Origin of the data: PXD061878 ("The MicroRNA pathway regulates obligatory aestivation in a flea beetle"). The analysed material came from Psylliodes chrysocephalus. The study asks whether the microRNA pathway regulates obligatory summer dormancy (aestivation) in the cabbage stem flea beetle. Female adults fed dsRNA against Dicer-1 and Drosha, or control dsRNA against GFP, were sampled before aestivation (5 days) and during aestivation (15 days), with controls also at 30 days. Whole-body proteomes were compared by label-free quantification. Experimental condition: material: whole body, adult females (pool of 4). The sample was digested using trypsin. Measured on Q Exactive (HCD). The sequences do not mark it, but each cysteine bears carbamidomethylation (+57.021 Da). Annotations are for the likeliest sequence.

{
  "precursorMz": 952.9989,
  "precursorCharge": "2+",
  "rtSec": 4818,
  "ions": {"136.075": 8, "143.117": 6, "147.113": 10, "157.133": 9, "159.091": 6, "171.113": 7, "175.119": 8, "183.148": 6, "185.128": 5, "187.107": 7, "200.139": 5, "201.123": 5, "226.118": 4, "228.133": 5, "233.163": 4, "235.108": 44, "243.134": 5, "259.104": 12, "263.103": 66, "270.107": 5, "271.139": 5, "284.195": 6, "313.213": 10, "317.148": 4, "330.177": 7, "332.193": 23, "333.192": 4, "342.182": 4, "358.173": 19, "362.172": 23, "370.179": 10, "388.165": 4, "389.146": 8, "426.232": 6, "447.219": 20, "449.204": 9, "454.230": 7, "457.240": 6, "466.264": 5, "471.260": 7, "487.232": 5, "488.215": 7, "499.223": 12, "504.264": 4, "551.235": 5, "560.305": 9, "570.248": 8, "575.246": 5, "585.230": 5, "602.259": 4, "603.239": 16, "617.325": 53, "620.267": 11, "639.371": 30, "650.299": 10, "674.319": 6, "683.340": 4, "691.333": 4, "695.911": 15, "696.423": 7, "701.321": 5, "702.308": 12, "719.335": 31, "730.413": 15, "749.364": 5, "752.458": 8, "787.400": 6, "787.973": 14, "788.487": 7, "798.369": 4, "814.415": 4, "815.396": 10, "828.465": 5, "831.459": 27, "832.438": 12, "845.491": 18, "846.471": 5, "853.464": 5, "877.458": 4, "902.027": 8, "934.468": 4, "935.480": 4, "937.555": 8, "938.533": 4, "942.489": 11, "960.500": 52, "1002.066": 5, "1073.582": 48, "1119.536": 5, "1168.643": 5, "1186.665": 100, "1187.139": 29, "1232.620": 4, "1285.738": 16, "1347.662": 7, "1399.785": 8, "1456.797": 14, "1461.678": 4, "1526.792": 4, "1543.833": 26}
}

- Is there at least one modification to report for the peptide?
  Yes. Present: deamidation on N15.

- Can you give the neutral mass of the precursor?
  1903.983 Da, i.e. (m/z − 1.00728) × 2.

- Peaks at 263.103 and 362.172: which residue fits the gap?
  The gap equals 99.069 and corresponds to valine (V), which has a residue mass of 99.068.

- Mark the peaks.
  y1 +K 147.113
y3 +GQ 332.193
y4 +N(deam) 447.219
y5 +L 560.305
y6 +G 617.325
y7 +I 730.413
y8 +T 831.459
y9 +E 960.500
y10 +I 1073.582
y11 +L 1186.665
y12 +V 1285.738
y13 +N 1399.785
y14 +G 1456.797
y15 +S 1543.833
b2 +DF 263.103
b3 +V 362.172
b4 +S 449.204
b6 +GN 620.267
b7 +V 719.335
y9-H2O 942.489
b5-H2O 488.215
b6-H2O 602.259
b6-NH3 603.239
b7-H2O 701.321
b7-NH3 702.308
b8-H2O 814.415
b8-NH3 815.396
a2 235.108
int(IG-CO) 143.117
int(IG) 171.113
int(VS) 187.107
int(IE) 243.134
int(SGN) 259.104
int(GNV) 271.139
int(IGL) 284.195
int(VSGN) 358.173

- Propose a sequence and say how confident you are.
    DFVSGNVLIETIGLN(deam)GQK - 99%

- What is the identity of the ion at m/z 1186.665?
  The ion observed at m/z 1186.665 is y11. It represents the last 11 residues (LIETIGLNGQK), charge 1+.

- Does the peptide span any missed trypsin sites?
  No site was missed.

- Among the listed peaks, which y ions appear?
  y1, y3, y4, y5, y6, y7, y8, y9, y10, y11, y12, y13, y14 and y15.